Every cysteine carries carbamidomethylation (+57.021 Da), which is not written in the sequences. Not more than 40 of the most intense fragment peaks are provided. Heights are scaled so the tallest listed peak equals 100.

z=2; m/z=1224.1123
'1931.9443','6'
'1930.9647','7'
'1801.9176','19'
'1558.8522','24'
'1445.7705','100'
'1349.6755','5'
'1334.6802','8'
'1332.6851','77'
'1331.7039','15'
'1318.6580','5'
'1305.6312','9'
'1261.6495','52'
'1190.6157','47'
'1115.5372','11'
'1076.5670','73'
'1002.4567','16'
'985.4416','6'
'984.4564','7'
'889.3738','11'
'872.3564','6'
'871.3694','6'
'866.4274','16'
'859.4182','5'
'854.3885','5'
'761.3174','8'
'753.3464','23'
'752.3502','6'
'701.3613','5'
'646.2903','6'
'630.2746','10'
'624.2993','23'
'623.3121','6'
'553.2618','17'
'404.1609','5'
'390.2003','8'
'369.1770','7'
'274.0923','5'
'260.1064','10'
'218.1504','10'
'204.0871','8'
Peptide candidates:
1. MQGSLEDQIIAANPLLEAYGN[+0.9840]AK (highly likely)
PTMs: deamidation on N21; Calculated monoisotopic mass: 2446.2050 Da; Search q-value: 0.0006; Stretches of unproven order: M1-Q2, G3-S4, P14-L15, G20-N21, A22-K23
Assigned peaks: y_14 = 1445.7705; y_13 = 1332.6851; y_10 = 1076.5670; y_12 = 1261.6495; y_11 = 1190.6157; y_15 = 1558.8522; y_6 = 624.2993; y_7 = 753.3464; y_17 = 1801.9176; y_5 = 553.2618; y_8 = 866.4274; b_9 = 1002.4567; b_10 = 1115.5372; b_8 = 889.3738; y_2 = 218.1504; b_2 = 260.1064; y_4 = 390.2003; b_7 = 761.3174; y_18 = 1930.9647; b_9-H2O = 984.4564; b_8-NH3 = 872.3564; b_8-H2O = 871.3694; b_9-NH3 = 985.4416; b_6 = 646.2903; b_4 = 404.1609

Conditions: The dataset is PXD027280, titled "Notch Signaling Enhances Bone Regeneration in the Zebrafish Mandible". Species sampled: Danio rerio. The sample: material: regenerating mandible tissue. For digestion, trypsin was used. Mass spectrometer: Q Exactive HF. Multiply charged fragments may be listed at their singly charged m/z, since the data were charge-deconvoluted.